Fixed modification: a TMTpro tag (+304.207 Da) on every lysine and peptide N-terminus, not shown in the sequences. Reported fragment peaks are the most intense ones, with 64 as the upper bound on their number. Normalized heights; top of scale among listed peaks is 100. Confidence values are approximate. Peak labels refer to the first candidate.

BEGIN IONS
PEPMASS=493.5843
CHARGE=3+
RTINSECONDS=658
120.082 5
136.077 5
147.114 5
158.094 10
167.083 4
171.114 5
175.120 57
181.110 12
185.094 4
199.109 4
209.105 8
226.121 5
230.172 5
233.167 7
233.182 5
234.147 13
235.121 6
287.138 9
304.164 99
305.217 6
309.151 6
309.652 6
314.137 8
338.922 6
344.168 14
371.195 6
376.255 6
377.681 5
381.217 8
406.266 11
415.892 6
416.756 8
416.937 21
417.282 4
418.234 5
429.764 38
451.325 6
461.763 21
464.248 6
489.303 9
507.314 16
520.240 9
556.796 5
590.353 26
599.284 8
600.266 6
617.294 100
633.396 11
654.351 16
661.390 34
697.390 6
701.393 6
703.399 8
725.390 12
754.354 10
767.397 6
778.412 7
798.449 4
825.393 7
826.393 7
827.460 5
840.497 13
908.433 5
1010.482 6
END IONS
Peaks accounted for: y1 (175.120), y2 (304.164), y4 (520.240), y5 (617.294), y5^2+ (309.151), y6 (754.354), y6^2+ (377.681), y7 (825.393), b1 (406.266), b2 (507.314), b3 (654.351), b4 (725.390), y1-NH3 (158.094), y2-NH3 (287.138), y5-H2O (599.284), y5-NH3 (600.266), y8-CH4SO (908.433), b2-H2O (489.303), b3-CH4SO (590.353), b4-CH4SO (661.390), b5-CH4SO (798.449), a4 (697.390), PT-CO internal (171.114), AH-CO internal (181.110), PT internal (199.109), AH internal (209.105), HP internal (235.121), PTD internal (314.137), intact tag (305.217), y7 13C (826.393)
Assignment: TTM[Oxidation]AHPTDER (confidence 0.99)
PTMs: oxidation on M3 | Chemical formula: C54[13C]7H100N16[15N]2O22S | Theoretical neutral mass: 1477.7156 Da | Precursor mass error: +10.5 ppm | Matched intensity: 65% | Backbone bonds with an ion: 8 of 9 | Observed mass: 1477.731 Da | Order not shown by the fragments: T7-D8

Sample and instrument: Sample species: Mus musculus. Recorded for this sample: run type: fraction series; material: cerebellum; fraction: 42. Enzyme: trypsin. Precursors were fragmented using HCD; instrument: Orbitrap Exploris 480.